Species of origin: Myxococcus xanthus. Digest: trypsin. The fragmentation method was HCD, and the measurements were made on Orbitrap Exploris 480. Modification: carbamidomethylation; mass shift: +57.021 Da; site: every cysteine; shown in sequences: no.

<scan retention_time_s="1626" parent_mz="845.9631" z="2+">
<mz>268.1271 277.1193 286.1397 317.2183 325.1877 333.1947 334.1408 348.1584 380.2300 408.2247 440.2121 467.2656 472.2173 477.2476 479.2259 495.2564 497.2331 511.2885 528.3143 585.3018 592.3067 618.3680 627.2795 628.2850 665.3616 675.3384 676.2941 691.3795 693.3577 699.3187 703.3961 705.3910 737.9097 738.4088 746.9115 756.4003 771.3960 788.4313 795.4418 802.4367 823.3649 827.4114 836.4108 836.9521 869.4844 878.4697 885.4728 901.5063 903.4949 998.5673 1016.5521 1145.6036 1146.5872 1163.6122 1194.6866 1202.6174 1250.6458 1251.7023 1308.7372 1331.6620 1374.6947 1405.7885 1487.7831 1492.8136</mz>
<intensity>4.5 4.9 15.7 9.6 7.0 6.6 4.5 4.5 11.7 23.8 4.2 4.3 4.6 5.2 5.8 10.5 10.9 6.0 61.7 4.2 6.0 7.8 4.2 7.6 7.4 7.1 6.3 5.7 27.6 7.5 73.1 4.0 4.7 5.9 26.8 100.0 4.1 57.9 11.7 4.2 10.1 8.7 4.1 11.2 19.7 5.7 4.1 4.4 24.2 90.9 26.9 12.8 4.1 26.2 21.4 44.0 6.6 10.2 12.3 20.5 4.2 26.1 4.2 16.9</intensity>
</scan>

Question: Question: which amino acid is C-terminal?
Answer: It is lysine (K).

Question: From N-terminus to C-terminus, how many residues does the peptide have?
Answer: The peptide is 17 residues long.

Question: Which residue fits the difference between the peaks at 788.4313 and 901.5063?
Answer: A residue mass of 113.0841, that of leucine or isoleucine (L/I), matches the observed gap of 113.0750.

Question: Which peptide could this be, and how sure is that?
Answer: TPSPGGPVPLPYPNLGK
ID confidence: 99%

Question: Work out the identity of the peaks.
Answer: {"b3-18": 268.1271, "b3": 286.1397, "y3": 317.2183, "internal-PNL": 325.1877, "internal-PGGPV": 408.2247, "b5": 440.2121, "internal-PYPN": 472.2173, "b6-18": 479.2259, "b6": 497.2331, "y5-17": 511.2885, "y5": 528.3143, "internal-PYPNL": 585.3018, "a8": 665.3616, "b8-18": 675.3384, "y6": 691.3795, "b8": 693.3577, "y14^2": 703.3961, "y15-18^2": 737.9097, "y15-18^2 iso1": 738.4088, "y15^2": 746.9115, "y7-17": 771.3960, "y7": 788.4313, "y16^2": 795.4418, "p-18^2": 836.9521, "b10-18": 885.4728, "y8": 901.5063, "b10": 903.4949, "y9": 998.5673, "b12-18": 1145.6036, "b12": 1163.6122, "y11": 1194.6866, "y12": 1251.7023, "y13": 1308.7372, "b14": 1374.6947, "y14": 1405.7885, "b15": 1487.7831, "y15": 1492.8136}

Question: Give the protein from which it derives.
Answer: Uncharacterized protein (MXAN_2100, Q1DAJ5), residues 31 to 47.